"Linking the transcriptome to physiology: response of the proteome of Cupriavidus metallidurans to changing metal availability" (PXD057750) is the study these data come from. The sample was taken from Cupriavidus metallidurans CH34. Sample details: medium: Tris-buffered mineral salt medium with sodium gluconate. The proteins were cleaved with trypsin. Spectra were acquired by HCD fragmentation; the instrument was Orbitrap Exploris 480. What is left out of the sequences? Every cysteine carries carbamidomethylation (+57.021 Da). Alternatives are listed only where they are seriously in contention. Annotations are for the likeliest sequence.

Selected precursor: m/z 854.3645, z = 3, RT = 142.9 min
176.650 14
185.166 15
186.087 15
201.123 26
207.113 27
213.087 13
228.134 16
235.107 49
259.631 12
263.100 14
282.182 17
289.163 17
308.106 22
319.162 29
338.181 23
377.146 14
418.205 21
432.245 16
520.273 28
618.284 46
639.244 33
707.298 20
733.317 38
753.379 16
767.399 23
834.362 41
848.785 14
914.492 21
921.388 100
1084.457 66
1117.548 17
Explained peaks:
289.16,y2
418.21,y3
618.28,y5
733.32,y6
834.36,y7
921.39,y8
1084.46,y9
263.10,b2
639.24,b5
235.11,a2
377.15,internal FDN
Suggested sequence: DFDNFLVSFDNYYSTDAEENR
Certainty: 0.90
Mods: none
Monoisotopic mass: 2560.0666 Da
Intensity explained: 53%
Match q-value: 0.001
Protein: Methionine--tRNA ligase (metG, Q1LJN4)
Location: 82-102
Precursor neutral mass: 2560.072 Da
Order not shown by the fragments: D1-F2, D3-F5, L6-Y12, A17-E18, N20-R21